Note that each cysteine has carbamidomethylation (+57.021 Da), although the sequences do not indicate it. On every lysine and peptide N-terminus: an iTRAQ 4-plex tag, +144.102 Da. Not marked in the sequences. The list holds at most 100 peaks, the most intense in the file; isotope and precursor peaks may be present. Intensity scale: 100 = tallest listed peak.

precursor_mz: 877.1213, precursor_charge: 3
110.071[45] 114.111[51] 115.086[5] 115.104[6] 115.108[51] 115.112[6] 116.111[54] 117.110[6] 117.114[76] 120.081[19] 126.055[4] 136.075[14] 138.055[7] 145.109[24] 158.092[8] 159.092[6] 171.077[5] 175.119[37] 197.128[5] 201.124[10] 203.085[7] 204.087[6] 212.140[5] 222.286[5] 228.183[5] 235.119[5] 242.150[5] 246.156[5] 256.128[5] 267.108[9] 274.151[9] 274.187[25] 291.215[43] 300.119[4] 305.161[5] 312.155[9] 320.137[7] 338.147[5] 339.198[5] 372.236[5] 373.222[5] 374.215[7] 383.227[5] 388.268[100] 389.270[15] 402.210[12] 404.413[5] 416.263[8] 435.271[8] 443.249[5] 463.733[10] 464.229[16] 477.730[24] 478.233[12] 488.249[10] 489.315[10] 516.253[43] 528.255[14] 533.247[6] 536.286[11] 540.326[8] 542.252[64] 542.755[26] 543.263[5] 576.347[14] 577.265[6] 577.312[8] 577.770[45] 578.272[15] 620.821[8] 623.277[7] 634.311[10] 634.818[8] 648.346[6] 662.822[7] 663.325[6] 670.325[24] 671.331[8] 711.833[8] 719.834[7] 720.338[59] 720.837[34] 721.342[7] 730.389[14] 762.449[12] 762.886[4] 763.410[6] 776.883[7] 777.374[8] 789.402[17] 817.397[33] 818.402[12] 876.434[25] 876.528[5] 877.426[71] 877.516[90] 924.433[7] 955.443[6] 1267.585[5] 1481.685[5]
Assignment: EGANPGFHEAIGDIMALSVSTPK (99%)
Theoretical neutral mass: 2628.3461 Da | Precursor mass error: -1.5 ppm | Matched intensity: 66% | Protein's organism: Mus musculus | Observed mass: 2628.342 Da
Peak labels: immonium H at 110.071, tag reporter at 114.111, tag reporter at 115.104, tag reporter at 115.108, tag reporter at 115.112, tag reporter at 116.111, tag reporter at 117.110, tag reporter at 117.114, immonium F at 120.081, tag ion at 145.109, internal-LS at 201.124, internal-MA at 203.085, internal-AIG at 242.150, a1 at 246.156, internal-HE at 267.108, b1 at 274.151, y1-NH3 at 274.187, y1 at 291.215, internal-HEA-H2O at 320.137, internal-HEA at 338.147, a3 at 374.215, y2 at 388.268, y2 isotope at 389.270, b3 at 402.210, b8(2+) at 477.730, b8(2+) isotope at 478.233, y3 at 489.315, b4 at 516.253, b9-H2O(2+) at 533.247, b9(2+) at 542.252, b9(2+) isotope at 542.755, y4 at 576.347, b10(2+) at 577.770, b10(2+) isotope at 578.272, b11(2+) at 634.311, b11(2+) isotope at 634.818, b12(2+) at 662.822, b12(2+) isotope at 663.325, b6 at 670.325, b6 isotope at 671.331, b13(2+) at 720.338, b13(2+) isotope at 720.837, b13(2+) 2nd isotope at 721.342, y6 at 762.449, b14(2+) at 776.883, a7 at 789.402, b7 at 817.397, b7 isotope at 818.402

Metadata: Sample: Mus musculus. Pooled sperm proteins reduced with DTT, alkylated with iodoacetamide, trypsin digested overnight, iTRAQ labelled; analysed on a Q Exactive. Recorded for this sample: material: sperm; itraq mix: Cmtm4 knockout and wild type. Proteolysis was carried out with trypsin. Instrument | Q Exactive.